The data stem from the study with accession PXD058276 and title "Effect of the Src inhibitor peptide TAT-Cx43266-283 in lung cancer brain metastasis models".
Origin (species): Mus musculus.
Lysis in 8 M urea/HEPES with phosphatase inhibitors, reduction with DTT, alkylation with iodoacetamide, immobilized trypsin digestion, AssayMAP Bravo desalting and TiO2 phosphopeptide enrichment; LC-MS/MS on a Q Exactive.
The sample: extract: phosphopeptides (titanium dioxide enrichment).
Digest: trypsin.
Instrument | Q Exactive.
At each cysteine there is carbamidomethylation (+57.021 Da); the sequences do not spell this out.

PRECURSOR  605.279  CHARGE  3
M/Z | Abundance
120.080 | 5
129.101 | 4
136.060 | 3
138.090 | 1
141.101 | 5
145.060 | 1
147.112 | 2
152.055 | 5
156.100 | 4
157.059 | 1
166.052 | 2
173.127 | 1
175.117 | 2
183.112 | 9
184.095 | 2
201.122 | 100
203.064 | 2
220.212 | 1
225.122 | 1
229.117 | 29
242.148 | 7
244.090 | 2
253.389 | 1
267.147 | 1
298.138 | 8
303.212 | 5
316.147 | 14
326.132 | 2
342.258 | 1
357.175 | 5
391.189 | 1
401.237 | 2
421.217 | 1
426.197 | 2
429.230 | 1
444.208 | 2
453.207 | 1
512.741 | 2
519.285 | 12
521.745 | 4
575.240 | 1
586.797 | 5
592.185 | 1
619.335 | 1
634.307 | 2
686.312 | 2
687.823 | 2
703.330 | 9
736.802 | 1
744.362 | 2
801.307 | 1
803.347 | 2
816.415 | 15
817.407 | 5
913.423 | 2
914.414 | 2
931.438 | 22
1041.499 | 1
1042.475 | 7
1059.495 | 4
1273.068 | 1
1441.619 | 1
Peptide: DLLSDLQDIS[Phospho]DSERK
Confidence in the match: 99%
Close rivals: none
Monoisotopic mass: 1812.8143 Da
Share of listed intensity explained: 74%
Bonds covered: 7 of 14
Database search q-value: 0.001
Protein match: Cyclin-dependent kinase 11B (Cdk11b, P24788)
Observed mass: 1812.815 Da
Stretches of unproven order: D1-L2, L3-S4, D5-I9, S12-E13
Explained peaks: 129.101 (y(1)-H2O), 147.112 (y(1)), 201.122 (a(2)), 203.064 (int SD), 229.117 (b(2)), 242.148 (int LQ), 244.090 (int QD), 298.138 (int LSD-H2O), 303.212 (y(2)), 316.147 (int LSD), 357.175 (int DLQ), 401.237 (a(4)), 429.230 (b(4)), 444.208 (int SDLQ), 519.285 (y(4)), 586.797 (y(10)-H3PO4++), 634.307 (y(5)), 687.823 (y(12)-H3PO4++), 703.330 (y(6)-H3PO4), 744.362 (y(13)-H3PO4++), 801.307 (y(6)), 816.415 (y(7)-H3PO4), 931.438 (y(8)-H3PO4), 1059.495 (y(9)-H3PO4)